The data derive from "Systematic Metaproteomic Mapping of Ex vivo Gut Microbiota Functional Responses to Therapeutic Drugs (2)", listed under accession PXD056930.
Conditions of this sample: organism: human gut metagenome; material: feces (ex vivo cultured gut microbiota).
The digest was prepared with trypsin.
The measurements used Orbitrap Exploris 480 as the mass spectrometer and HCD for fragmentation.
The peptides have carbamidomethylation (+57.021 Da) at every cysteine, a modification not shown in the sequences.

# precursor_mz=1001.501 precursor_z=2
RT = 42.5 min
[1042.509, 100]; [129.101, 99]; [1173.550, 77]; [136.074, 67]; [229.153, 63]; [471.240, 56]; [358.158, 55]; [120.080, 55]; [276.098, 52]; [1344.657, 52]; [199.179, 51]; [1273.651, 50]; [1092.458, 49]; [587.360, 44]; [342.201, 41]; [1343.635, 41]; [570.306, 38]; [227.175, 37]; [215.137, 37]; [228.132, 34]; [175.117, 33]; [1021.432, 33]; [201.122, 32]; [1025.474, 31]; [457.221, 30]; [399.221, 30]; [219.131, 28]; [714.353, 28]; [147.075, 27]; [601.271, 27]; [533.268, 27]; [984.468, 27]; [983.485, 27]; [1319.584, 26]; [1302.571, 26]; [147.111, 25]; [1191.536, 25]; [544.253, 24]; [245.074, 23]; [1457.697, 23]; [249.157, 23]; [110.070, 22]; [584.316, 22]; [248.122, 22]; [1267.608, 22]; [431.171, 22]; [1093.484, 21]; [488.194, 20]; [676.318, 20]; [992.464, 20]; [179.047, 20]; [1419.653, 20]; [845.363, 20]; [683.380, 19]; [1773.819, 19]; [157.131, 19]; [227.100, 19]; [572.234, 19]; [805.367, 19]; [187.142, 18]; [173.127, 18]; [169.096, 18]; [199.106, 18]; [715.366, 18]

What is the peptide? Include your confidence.
1. LIDELVQVASEEKDNATQ (prob. 0.99)

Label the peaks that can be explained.
147.075: y1
199.179: a2
227.175: b2
248.122: y2
342.201: b3
358.158: IDE internal
457.221: DELV internal
471.240: b4
676.318: y6
805.367: y7
1021.432: y9
1191.536: y11
1302.571: y12-NH3
1319.584: y12

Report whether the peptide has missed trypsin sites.
It contains 1, located after K13.

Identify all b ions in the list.
b2, b3 and b4.